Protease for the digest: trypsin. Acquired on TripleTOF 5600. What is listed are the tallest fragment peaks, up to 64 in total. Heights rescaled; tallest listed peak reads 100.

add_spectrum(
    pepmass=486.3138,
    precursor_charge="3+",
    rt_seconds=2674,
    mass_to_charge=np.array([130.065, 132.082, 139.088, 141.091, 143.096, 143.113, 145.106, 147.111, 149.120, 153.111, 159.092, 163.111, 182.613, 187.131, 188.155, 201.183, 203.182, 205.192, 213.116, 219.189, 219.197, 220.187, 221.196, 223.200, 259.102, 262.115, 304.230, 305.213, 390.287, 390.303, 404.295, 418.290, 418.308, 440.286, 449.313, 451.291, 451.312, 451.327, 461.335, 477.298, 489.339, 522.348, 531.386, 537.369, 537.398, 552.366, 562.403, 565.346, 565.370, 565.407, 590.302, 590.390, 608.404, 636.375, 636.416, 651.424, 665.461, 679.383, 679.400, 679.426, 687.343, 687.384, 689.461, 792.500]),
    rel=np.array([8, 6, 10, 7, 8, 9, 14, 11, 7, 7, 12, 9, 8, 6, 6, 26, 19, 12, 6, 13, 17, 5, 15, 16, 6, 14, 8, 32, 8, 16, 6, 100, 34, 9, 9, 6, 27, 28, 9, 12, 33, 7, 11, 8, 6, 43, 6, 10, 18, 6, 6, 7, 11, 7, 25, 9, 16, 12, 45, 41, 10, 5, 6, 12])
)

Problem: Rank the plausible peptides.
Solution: [iTRAQ8plex]-IFNIITK[iTRAQ8plex] (firm, 98%)

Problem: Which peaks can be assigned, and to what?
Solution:
451.312  y1
552.366  y2
665.461  y3
418.290  b1
565.370  b2
679.400  b3
792.500  b4
390.303  a1
537.369  a2
651.424  a3
305.213  intact tag

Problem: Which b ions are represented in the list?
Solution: b1, b2, b3 and b4.

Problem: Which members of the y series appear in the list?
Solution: y1, y2 and y3.

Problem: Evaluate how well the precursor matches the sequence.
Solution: With a calculated m/z of 486.3164, the error comes to -5.4 ppm.

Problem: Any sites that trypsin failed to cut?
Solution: Zero.